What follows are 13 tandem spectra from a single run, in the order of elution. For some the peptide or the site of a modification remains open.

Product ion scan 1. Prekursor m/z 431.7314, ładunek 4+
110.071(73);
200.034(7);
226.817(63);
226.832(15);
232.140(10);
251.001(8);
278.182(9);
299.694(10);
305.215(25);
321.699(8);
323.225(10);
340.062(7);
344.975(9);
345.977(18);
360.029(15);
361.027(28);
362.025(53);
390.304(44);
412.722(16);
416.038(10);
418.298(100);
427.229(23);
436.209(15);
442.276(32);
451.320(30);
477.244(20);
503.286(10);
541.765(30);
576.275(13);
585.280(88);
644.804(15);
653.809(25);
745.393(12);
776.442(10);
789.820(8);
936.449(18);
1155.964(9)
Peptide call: [+304.2071]-IHSEED[-18.0106]ERPIGR - 55% / [+304.2071]-IHSEEDE[-18.0106]RPIGR - 30%
The site of the modification is ambiguous.
Measured neutral mass: 1722.896 Da
Matched peaks under the best match:
418.298 b1
585.280 y10 2+
110.071 imm. H
390.304 a1
442.276 y4
541.765 y9 2+
653.809 y11 2+
305.215 intact tag
427.229 precursor-H2O 4+
477.244 y8 2+
936.449 y8-NH3
412.722 y7 2+
644.804 y11-H2O 2+
436.209 y11 3+
576.275 y10-H2O 2+
232.140 y2
299.694 y5 2+
278.182 b2 2+
321.699 b3 2+

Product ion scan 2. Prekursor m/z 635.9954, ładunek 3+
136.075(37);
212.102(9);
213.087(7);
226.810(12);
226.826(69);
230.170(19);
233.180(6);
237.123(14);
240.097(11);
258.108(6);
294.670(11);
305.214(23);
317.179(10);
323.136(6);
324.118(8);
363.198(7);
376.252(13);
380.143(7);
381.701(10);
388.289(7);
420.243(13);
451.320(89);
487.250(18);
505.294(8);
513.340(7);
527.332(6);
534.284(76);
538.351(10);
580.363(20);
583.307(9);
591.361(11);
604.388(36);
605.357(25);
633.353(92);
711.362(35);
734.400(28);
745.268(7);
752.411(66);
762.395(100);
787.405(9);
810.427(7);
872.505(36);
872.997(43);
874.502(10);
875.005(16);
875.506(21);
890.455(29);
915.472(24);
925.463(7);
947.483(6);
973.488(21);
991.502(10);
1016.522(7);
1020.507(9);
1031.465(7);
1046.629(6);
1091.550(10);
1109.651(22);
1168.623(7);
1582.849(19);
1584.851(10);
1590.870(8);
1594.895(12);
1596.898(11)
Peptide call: [+304.2071]-S[+27.9949]NVEQTYDGEK[+304.2071] - 90%
Chemical formula: C69[13C]14H130N16[15N]4O30; Organism: Bdellovibrio bacteriovorus; Measured neutral mass: 1904.964 Da
Matched peaks:
762.395 b4
633.353 b3
451.320 y1
534.284 b2
752.411 y4
136.075 imm. Y
890.455 b5
734.400 y4-H2O
605.357 a3
915.472 y5
305.214 intact tag
973.488 b6-H2O
580.363 y2
420.243 b1
240.097 int(EQ-H2O)
991.502 b6
1016.522 y6
380.143 int(TYD)
258.108 int(EQ)

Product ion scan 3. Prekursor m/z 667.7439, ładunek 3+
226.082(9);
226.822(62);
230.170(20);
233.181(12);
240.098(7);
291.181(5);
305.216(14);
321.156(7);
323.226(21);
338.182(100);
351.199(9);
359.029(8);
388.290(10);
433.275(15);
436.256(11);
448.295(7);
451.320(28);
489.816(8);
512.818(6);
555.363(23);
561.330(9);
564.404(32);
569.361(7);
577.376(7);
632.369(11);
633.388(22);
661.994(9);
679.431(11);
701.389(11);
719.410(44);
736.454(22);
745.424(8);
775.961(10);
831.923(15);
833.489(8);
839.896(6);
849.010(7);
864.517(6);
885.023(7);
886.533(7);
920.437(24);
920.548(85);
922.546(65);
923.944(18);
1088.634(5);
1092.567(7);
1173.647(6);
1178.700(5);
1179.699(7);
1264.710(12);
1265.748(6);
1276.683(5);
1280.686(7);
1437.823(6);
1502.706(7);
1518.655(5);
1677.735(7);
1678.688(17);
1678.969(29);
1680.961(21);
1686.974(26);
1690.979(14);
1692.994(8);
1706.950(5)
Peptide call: [+304.2071]-K[+304.2071]GTT[+27.9949]LQGDLK[+304.2071] - 80% / [+304.2071]-K[+304.2071]GT[+27.9949]TLQGDLK[+304.2071] - 5%
The site of the modification is ambiguous.
Measured neutral mass: 2000.210 Da
Matched peaks under the best match:
719.410 b8 2+
564.404 y2
451.320 y1
633.388 b6 2+
736.454 y4
305.216 intact tag
1264.710 y9
679.431 y3
775.961 b9 2+
569.361 b5 2+
448.295 b3 2+
864.517 y5
1437.823 b8
512.818 b4 2+
1088.634 y7-H2O

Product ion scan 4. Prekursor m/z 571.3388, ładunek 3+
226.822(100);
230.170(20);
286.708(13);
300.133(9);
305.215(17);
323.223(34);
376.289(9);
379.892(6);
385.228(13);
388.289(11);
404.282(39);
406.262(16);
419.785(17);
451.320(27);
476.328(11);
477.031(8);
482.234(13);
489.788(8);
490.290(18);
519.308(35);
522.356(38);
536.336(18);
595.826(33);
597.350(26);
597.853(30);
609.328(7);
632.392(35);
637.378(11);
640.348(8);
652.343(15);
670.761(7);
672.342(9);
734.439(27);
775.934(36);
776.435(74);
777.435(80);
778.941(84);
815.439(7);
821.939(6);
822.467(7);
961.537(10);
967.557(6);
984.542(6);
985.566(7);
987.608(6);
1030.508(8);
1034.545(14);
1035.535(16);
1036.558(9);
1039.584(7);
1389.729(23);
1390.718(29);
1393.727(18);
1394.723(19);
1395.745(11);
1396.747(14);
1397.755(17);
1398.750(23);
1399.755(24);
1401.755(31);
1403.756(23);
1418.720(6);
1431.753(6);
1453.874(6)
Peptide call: [+304.2071]-VDW[+3.9949]LRPDAK[+304.2071] - 85%
Chemical formula: C65[13C]14H128N16[15N]4O21; Organism: Bdellovibrio bacteriovorus; Measured neutral mass: 1710.995 Da
Matched peaks:
404.282 b1
522.356 y2
519.308 b2
595.826 b7 2+
597.853 y7 2+ M+1
451.320 y1
734.439 y4
597.350 y7 2+
305.215 intact tag
637.378 y3
961.537 b5-NH3
376.289 a1
489.788 b5 2+
822.467 b4

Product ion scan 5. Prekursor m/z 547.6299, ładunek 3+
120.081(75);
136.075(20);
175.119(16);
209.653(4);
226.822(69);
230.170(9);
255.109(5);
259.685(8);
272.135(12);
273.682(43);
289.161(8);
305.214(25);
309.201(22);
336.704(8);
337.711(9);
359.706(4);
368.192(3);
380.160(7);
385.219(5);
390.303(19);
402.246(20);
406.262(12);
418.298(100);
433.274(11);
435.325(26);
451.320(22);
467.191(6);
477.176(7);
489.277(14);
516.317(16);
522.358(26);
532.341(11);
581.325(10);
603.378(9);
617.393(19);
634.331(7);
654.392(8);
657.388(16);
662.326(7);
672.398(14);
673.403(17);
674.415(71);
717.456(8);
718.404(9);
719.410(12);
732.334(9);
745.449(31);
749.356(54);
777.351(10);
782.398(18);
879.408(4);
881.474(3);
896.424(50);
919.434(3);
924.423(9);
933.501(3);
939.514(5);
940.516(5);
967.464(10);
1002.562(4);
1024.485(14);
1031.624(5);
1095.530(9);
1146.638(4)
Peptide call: [+304.2071]-LQAGAFN[-17.0265]YSLNR - 75%
Measured neutral mass: 1639.868 Da
Matched peaks:
418.298 b1
120.081 imm. F
674.415 b4
749.356 y6
896.424 y7
745.449 b5
305.214 intact tag
136.075 imm. Y
402.246 y3
390.303 a1
617.393 b3
175.119 y1
657.388 b4-NH3
1024.485 y9
489.277 y4
272.135 y2-NH3
967.464 y8
732.334 y6-NH3
1095.530 y10
717.456 a5
289.161 y2
634.331 y5-H2O
385.219 y3-NH3

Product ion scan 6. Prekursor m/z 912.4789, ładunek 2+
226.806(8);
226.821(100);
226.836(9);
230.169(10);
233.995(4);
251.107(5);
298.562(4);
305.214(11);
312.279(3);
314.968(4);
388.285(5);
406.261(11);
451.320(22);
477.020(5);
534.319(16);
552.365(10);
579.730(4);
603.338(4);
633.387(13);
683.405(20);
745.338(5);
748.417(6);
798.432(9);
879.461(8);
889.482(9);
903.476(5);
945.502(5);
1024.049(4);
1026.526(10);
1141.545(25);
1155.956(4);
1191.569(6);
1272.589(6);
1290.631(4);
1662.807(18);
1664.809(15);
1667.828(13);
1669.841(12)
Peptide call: [+304.2071]-TQVS[+27.9949]MFDMTK[+304.2071] - 90%
Chemical formula: C67[13C]14H132N14[15N]4O24S2; Organism: Bdellovibrio bacteriovorus; Measured neutral mass: 1822.943 Da
Matched peaks:
1141.545 b7
451.320 y1
683.405 y3
534.319 b2
633.387 b3
406.261 b1
305.214 intact tag
552.365 y2
1026.526 b6
798.432 y4
879.461 b5
1272.589 b8
1191.569 y7
748.417 b4
945.502 y5
903.476 precursor-H2O 2+
1290.631 y8

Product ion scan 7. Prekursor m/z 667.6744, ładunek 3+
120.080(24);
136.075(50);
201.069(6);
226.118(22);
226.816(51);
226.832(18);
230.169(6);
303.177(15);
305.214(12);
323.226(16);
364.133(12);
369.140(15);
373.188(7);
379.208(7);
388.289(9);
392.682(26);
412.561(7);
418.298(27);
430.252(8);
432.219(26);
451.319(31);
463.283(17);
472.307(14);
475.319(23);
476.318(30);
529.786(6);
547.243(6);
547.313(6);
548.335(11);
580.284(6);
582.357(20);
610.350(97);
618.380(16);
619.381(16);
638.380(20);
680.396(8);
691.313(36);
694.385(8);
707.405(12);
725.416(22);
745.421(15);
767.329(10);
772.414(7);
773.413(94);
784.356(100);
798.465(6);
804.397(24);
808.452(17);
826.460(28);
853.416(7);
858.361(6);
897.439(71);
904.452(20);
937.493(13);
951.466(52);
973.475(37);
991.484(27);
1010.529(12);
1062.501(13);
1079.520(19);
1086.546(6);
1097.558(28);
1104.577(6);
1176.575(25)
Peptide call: [+304.2071]-TGFYMSLIGT[-18.0106]PDEQR - 75% / [+304.2071]-TGFYMSLIGTPD[-18.0106]EQR - 10%
The site of the modification is ambiguous.
Measured neutral mass: 2000.001 Da
Matched peaks under the best match:
784.356 y7
610.350 b3
773.413 b4
897.439 y8
136.075 imm. Y
973.475 b6-H2O
1097.558 y10
991.484 b6
392.682 y7 2+
432.219 y3
120.080 imm. F
582.357 a3
904.452 b5
463.283 b2
303.177 y2
745.421 a4
1010.529 y9
305.214 intact tag
767.329 y7-NH3
547.243 y4
1104.577 b7

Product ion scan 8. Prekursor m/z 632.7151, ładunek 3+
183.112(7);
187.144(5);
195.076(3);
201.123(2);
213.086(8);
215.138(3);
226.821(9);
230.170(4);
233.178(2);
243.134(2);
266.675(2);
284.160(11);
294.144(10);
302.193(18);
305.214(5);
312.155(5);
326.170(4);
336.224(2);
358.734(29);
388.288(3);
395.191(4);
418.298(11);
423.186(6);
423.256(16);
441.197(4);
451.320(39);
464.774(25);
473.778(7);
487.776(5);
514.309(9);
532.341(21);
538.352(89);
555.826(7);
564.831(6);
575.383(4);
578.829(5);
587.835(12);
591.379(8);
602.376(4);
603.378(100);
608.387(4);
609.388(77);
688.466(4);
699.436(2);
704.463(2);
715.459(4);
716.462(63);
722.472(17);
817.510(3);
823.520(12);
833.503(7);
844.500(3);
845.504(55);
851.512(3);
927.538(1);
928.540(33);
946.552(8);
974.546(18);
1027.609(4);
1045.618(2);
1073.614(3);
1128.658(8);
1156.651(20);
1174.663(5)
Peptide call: [+304.2071]-INALETVT[+27.9949]IASK[+304.2071] - 90%
Chemical formula: C72[13C]14H148N16[15N]4O26; Measured neutral mass: 1895.123 Da
Matched peaks:
603.378 b3
538.352 y2
609.388 y3
716.462 b4
845.504 b5
451.320 y1
928.540 b6-H2O
532.341 b2
1156.651 b8-H2O
722.472 y4
418.298 b1
591.379 y3-H2O
946.552 b6
833.503 y5-H2O
183.112 int(TV-H2O)
1174.663 b8
305.214 intact tag
575.383 a3
688.466 a4
1027.609 b7-H2O
817.510 a5
215.138 int(LE-CO)
851.512 y5
699.436 b4-NH3
243.134 int(LE)
201.123 int(TV)
704.463 y4-H2O
1045.618 b7

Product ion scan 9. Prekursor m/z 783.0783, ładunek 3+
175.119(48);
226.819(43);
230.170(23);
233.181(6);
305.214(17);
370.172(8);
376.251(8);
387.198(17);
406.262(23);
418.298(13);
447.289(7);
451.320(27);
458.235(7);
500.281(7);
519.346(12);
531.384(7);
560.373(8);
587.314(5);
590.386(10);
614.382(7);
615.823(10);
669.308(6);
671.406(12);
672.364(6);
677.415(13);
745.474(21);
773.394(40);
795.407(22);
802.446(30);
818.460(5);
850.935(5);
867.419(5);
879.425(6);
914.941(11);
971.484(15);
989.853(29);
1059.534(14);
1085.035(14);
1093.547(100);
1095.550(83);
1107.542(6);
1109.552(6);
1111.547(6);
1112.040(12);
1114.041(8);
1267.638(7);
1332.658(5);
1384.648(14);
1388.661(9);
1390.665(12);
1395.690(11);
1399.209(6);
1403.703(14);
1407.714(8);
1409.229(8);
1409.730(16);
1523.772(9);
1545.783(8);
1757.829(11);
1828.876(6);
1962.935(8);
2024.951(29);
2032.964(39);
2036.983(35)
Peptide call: [+304.2071]-TIASFQQQLSDMGYK[+304.2071] and a sodium ion in place of a proton (+21.982 Da), position not fixed by the fragments - 90%
Measured neutral mass: 2346.213 Da
Matched peaks:
802.446 y4
451.320 y1
406.262 b1
305.214 intact tag
971.484 y14 2+
677.415 b4
519.346 b2
671.406 y3
914.941 y13 2+
1757.829 y12
1395.690 y9
590.386 b3
1545.783 b11
614.382 y2
1267.638 y8
1828.876 y13
879.425 y12 2+

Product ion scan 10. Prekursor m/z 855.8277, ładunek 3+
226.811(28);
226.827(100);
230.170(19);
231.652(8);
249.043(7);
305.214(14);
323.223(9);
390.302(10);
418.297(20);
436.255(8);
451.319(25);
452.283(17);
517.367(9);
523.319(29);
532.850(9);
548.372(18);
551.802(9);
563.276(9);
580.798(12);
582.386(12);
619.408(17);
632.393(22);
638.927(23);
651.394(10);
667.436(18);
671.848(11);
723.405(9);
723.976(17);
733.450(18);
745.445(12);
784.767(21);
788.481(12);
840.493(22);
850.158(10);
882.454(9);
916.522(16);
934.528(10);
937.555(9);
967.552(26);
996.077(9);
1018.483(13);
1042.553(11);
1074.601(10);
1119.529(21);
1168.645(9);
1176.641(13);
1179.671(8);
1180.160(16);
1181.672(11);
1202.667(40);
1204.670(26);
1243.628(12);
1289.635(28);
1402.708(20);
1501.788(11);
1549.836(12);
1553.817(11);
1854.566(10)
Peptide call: [+304.2071]-LVDK[+304.2071]VIGITNEEAIS[+27.9949]TAR - 50% / [+304.2071]-LVDK[+304.2071]VIGITNEEAIST[+27.9949]AR - 35%
The site of the modification is ambiguous.
Measured neutral mass: 2564.461 Da
Matched peaks under the best match:
1289.635 y12
967.552 y15 2+
638.927 b6 2+
632.393 b3
1119.529 y10
418.297 b1
1402.708 y13
667.436 b7 2+
723.976 b8 2+
305.214 intact tag
1018.483 y9
582.386 b5 2+
1501.788 y14
850.158 precursor-NH3 3+
1074.601 y17 2+
390.302 a1
996.077 b13 2+
532.850 b4 2+
517.367 b2

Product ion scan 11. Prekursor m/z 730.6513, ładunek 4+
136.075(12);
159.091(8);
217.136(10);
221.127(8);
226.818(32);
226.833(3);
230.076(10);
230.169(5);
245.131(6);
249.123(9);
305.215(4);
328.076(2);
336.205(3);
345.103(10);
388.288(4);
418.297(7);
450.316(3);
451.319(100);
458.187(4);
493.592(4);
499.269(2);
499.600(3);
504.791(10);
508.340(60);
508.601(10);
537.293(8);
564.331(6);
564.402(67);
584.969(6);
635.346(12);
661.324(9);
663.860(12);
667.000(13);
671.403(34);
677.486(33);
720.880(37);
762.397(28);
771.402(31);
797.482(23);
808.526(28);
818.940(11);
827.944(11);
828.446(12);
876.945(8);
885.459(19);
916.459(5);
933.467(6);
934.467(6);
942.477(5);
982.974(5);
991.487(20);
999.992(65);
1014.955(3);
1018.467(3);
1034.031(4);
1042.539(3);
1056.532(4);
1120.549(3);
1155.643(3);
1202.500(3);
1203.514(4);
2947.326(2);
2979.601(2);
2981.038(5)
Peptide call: [+304.2071]-IIT[+27.9949]HPNFNGNTLDNDIMLIK[+304.2071] - 85%
Chemical formula: C118[13C]14H213N29[15N]4O38S; Organism: Sus scrofa; Measured neutral mass: 2918.576 Da
Matched peaks:
451.319 y1
564.402 y2
999.992 b15 2+
720.880 b10 2+
677.486 y3
771.402 b11 2+
808.526 y4
762.397 b11-H2O 2+
797.482 b4
991.487 b15-NH3 2+
885.459 b13 2+
828.446 b12 2+ M+1
635.346 b8 2+
663.860 b9 2+
818.940 b12-H2O 2+
827.944 b12 2+
345.103 int(DND)
217.136 int(IM-CO)
504.791 b6 2+
230.076 int(DN)
876.945 b13-NH3 2+
418.297 b1
245.131 int(IM)
933.467 b14-H2O 2+
942.477 b14 2+
305.215 intact tag
1056.532 b16 2+
458.187 int(LDND)
1155.643 b7

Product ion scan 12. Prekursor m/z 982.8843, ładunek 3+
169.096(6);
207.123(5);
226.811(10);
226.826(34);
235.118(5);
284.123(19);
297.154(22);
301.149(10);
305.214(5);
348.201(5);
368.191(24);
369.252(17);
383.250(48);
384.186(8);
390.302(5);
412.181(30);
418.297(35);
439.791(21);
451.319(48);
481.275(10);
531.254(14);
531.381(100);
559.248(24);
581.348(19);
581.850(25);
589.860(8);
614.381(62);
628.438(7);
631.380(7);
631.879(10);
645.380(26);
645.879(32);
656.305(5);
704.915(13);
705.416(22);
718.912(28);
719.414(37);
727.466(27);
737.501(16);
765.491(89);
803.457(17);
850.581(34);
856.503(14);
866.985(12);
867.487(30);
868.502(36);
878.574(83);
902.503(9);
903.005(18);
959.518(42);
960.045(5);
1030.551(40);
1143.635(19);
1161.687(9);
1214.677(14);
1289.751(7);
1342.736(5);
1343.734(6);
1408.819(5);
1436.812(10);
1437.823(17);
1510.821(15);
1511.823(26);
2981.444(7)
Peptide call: [+304.2071]-LLPHIPADQFPAQALACELYK[+304.2071] - 99%
Chemical formula: C125[13C]14H218N28[15N]4O35S; Measured neutral mass: 2945.631 Da
Matched peaks:
531.381 b2
765.491 b4
878.574 b5
614.381 y2
383.250 b4 2+
451.319 y1
959.518 y5
1030.551 y6
719.414 b10 2+ M+1
418.297 b1
850.581 a5
645.879 b9 2+ M+1
412.181 int(PADQ)
718.912 b10 2+
727.466 y3
1511.823 y11 M+1
645.380 b9 2+
581.850 b8 2+ M+1
368.191 int(PAQA)
559.248 int(PADQF)
297.154 int(PAQ)
439.791 b5 2+
1143.635 y7
284.123 int(PAD)
581.348 b8 2+
903.005 b14 2+ M+1
1437.823 b10 M+1
737.501 a4
1510.821 y11
1214.677 y8
856.503 y4
866.985 b13 2+
1436.812 b10
481.275 int(PAQAL)
1161.687 b8
902.503 b14 2+
628.438 b3
1289.751 b9
1343.734 y9 M+1
169.096 int(PA)
348.201 int(LPH)
235.118 int(PH)
305.214 intact tag
207.123 int(PH-CO)
656.305 int(PADQFP)
1342.736 y9
1408.819 a10
390.302 a1

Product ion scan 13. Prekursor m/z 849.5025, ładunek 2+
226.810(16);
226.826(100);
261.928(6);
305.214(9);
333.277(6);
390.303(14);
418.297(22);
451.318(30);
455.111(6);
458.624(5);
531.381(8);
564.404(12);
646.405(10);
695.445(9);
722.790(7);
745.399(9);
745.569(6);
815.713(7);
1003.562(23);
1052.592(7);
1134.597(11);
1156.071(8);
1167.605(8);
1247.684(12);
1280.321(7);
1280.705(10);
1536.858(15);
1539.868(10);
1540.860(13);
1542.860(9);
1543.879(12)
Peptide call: [+304.2071]-IIDS[+27.9949]LEMLK[+304.2071] - 85%
Chemical formula: C64[13C]14H134N12[15N]4O22S; Organism: Bdellovibrio bacteriovorus; Measured neutral mass: 1696.990 Da
Matched peaks:
451.318 y1
1003.562 b6
418.297 b1
390.303 a1
1247.684 b8
564.404 y2
1134.597 b7
646.405 b3
1280.705 y8
305.214 intact tag
695.445 y3
531.381 b2
1052.592 y6

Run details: Peptides were generated by digestion with trypsin. Spectra from Orbitrap Fusion Lumos.